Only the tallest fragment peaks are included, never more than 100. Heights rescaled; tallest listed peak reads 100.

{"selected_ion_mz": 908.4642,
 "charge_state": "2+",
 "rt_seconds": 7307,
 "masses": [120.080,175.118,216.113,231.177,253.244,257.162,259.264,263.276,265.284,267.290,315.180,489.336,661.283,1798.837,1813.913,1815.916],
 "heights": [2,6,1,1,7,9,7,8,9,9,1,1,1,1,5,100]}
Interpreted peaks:
175.118: y1 +R
661.283: y5
489.336: b2 +[+304.2071]-AI
1815.916: p
120.080: immonium F
Candidate: [+304.2071]-AIFQYIDENQDR
Posterior probability: 90%
PTMs: a TMTpro tag on the N-terminus
Monoisotopic mass: 1814.9124 Da
Explained intensity: 66%
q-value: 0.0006
Precursor neutral mass: 1814.914 Da

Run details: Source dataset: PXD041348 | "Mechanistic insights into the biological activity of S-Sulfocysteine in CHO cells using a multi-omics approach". Organism of origin: Cricetulus griseus. Experimental condition: run type: fraction series; strain: CHO-K1 GS; material: cells; extract: tryptic peptides, high pH reversed-phase fraction; fraction: fraction 3. Proteins were cut into peptides with trypsin. Instrument | timsTOF Pro.